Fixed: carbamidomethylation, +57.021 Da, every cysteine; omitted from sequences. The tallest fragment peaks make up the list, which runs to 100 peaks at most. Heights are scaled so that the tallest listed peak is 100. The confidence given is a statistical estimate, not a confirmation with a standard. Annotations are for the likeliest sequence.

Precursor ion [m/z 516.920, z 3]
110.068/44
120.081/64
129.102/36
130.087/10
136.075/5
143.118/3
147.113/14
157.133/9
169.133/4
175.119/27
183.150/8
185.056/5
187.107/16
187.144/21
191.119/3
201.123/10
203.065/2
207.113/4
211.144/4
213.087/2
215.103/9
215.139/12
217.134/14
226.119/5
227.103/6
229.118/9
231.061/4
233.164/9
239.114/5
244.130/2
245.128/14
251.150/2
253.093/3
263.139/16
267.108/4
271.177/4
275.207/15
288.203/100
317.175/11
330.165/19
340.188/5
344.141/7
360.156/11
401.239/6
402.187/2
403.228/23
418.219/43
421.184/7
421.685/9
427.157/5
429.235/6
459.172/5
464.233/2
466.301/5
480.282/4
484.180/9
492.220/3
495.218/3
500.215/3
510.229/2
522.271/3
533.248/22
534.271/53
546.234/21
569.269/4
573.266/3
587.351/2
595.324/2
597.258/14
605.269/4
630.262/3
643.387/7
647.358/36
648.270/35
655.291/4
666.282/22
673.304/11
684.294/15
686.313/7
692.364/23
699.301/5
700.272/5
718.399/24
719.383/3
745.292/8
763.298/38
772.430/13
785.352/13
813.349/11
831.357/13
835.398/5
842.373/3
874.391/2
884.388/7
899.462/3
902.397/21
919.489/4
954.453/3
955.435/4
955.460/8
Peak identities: y1 +R = 175.119 | y2 +I = 288.203 | y3 +D = 403.228 | y4 +M = 534.271 | y5 +I = 647.358 | y6 +A = 718.399 | b4 = 427.157 | b5 +G = 484.180 | b6 +L = 597.258 | b7 +S = 684.294 | b8 +F = 831.357 | b9 +A = 902.397 | y2-NH3 = 271.177 | b7-H2O = 666.282 | b8-H2O = 813.349 | b9-H2O = 884.388 | a6 = 569.269 | internal IMD = 360.156 | immonium F = 120.081
Match: SSHDGLSFAIMDIR, very strong, 99%
Mods: none
Monoisotopic mass: 1547.7402 Da
Matched intensity: 39%
Source protein: Histone deacetylation protein Rxt3 (SMACR_08128, A0A8S8ZF72)
Species: Sordaria macrospora

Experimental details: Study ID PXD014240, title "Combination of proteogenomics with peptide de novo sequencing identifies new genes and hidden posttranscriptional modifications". The specimen is from Sordaria macrospora. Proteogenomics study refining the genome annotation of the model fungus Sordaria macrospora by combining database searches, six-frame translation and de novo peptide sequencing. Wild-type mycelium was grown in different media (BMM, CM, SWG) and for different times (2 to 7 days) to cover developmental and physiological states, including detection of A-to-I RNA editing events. Digest: trypsin.